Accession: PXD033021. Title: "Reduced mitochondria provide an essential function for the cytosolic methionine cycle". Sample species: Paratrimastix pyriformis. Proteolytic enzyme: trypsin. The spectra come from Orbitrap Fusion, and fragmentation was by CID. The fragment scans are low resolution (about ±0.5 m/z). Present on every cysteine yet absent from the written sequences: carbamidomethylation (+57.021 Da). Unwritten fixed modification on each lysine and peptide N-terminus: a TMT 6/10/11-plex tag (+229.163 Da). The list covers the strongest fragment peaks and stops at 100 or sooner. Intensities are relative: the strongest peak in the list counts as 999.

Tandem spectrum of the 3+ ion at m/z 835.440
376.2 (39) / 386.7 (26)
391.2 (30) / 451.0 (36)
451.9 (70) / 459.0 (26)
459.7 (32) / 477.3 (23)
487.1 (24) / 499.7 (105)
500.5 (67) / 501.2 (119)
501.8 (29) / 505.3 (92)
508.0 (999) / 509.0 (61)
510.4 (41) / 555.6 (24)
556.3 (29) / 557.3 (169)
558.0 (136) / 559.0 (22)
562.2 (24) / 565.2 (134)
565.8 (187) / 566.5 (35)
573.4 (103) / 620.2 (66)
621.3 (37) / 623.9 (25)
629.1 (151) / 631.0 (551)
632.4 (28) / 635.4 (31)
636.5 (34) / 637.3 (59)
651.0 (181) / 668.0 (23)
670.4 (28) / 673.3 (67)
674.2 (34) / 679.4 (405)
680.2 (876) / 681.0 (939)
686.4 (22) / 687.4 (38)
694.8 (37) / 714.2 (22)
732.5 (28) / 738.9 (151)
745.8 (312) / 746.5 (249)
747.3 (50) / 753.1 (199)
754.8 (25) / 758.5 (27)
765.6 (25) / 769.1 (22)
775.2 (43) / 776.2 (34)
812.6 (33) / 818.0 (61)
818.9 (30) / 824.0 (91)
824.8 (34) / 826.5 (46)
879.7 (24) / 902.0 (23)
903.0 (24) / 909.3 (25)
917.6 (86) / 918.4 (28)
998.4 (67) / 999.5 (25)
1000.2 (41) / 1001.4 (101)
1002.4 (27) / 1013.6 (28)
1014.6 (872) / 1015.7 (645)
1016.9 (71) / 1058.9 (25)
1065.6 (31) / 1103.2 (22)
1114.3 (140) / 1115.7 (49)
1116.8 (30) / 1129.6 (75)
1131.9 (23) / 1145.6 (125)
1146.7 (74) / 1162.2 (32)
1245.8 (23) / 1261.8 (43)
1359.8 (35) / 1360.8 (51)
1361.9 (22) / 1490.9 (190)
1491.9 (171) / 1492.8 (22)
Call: GFAPAPLDMMVMPPSLDEK (99%)
Mods: only the fixed ones
Elemental formula: C107[13C]8H184N22[15N]2O31S3
Share of listed intensity explained: 54%
Protein match: Cathepsin B2 cysteine protease (PAPYR_7845, A0ABQ8UC18)
Protein positions: 653-671
Organism: Paratrimastix pyriformis
Residues the ladder does not order: G1-A5, P6-M9, P14-E18
Marked peaks:
508.0  y7++
680.2  b11++
1014.6  y7
1015.7  y7 M+1
631.0  b10++
679.4  y10-H2O++
745.8  b12++
1490.9  b12
565.8  b9++
1491.9  b12 M+1
1145.6  y8
573.4  y8++
505.3  b3 or y2
917.6  y6
1129.6  b9
1146.7  y8 M+1
673.3  b5
376.2  y1
1359.8  b11
674.2  b5 M+1
477.3  a3